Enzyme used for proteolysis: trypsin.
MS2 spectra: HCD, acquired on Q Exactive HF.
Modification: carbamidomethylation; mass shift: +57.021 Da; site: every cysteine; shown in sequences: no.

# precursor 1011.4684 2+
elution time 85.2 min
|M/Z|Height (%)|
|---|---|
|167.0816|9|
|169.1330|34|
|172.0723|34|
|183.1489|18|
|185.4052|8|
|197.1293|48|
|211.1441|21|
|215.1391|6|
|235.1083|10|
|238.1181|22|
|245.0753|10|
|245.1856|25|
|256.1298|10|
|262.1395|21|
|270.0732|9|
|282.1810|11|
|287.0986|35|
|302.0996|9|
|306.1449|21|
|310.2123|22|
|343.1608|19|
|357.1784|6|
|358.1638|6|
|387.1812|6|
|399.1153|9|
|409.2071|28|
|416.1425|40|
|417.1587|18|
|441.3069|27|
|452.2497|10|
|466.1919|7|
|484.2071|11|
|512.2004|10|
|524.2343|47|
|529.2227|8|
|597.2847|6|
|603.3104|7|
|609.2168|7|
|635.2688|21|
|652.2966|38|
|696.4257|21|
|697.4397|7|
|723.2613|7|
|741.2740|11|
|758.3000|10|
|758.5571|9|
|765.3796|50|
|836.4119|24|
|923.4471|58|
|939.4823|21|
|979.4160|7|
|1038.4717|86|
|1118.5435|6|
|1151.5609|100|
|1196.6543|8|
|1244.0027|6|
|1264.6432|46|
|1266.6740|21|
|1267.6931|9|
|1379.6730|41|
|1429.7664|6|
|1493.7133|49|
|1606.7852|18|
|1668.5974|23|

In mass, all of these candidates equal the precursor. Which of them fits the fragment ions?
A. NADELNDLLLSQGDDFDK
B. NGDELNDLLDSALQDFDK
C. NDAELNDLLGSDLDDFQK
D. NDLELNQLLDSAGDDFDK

Option B. The b and y ions that match come to 3 for A, 18 for B, 2 for C and 4 for D.

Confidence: 99%
Fragment assignments:
262.1395,y2
409.2071,y3
524.2343,y4
652.2966,y5
765.3796,y6
836.4119,y7
923.4471,y8
1038.4717,y9
1151.5609,y10
1264.6432,y11
1379.6730,y12
1493.7133,y13
1606.7852,y14
172.0723,b2
287.0986,b3
416.1425,b4
529.2227,b5
758.3000,b7
635.2688,y5-NH3
270.0732,b3-NH3
399.1153,b4-NH3
512.2004,b5-NH3
741.2740,b7-NH3
245.0753,internal-DE
302.0996,internal-GDE
343.1608,internal-LND
357.1784,internal-ELN
358.1638,internal-DEL